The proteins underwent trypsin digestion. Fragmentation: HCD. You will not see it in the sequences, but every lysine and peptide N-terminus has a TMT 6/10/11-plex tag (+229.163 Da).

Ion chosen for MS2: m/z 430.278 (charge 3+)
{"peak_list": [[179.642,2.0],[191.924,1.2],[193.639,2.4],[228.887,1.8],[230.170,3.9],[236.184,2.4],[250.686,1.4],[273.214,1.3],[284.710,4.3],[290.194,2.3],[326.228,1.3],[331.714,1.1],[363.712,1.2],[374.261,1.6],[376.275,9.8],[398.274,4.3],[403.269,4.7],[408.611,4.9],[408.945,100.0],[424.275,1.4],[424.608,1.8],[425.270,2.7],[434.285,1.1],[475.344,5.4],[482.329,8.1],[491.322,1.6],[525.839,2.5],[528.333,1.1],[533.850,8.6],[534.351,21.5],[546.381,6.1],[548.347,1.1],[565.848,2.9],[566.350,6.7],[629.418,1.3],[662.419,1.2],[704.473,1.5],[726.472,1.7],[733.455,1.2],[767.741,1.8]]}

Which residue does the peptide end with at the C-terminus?
K, lysine.

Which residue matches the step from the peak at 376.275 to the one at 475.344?
Subtraction gives 99.069, which matches the residue mass of valine (V) (99.068).

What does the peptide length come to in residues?
Residues: 7.

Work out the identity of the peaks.
y1 +K (376.28); y2 +V (475.34); y3 +A (546.38); b1(2+) +R (193.64); y4-CH4SO (629.42); y5-CH4SO (726.47); b2-NH3 (482.33); b3-NH3(2+) (290.19); b4-NH3(2+) (363.71); precursor-CH4SO(3+) (408.95); precursor-H2O(3+) (424.28); precursor-NH3(3+) (424.61); cleaved tag (230.17)

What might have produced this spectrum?
RLPM(+15.99)AVK
ID confidence: firm
Lower-ranked matches: -

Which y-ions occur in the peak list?
y1, y2 and y3.

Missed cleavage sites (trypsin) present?
1, located after R1.

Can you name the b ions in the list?
b1.

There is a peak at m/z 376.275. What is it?
The ion at m/z 376.275 is y1, corresponding to the last residue (K), charge 1+.